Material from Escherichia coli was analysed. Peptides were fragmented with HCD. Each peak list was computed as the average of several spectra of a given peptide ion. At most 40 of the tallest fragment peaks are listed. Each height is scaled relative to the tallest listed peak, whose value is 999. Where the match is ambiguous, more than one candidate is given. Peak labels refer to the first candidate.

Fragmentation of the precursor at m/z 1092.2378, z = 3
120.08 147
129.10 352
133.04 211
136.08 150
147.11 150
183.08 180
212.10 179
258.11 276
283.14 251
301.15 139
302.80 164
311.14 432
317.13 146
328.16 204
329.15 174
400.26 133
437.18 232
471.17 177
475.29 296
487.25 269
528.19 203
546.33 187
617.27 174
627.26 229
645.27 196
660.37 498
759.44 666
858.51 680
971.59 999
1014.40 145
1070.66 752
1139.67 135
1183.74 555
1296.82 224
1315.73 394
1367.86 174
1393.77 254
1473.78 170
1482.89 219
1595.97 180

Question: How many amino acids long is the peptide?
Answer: Residue count: 32.

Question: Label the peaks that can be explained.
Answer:
147.11: y1
475.29: y4
546.33: y5
660.37: y6
759.44: y7
858.51: y8
971.59: y9
1070.66: y10
1183.74: y11
1296.82: y12
1367.86: y13
1482.89: y14
1595.97: y15
1315.73: y25++
1393.77: y27++
1473.78: y28++
258.11: b3
329.15: b4
645.27: b7
129.10: y1-H2O
183.08: b2-H2O
311.14: b4-H2O
471.17: b5-H2O
528.19: b6-H2O
627.26: b7-H2O
1014.40: b11-H2O
301.15: a4
617.27: a7
317.13: C[Carbamidomethyl]GV internal
120.08: Imm-F
133.04: Imm-C(cam)

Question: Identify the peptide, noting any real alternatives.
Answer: EAGAC[Carbamidomethyl]GVSDNAATFAEKLDALLVLVVNATQVK - firm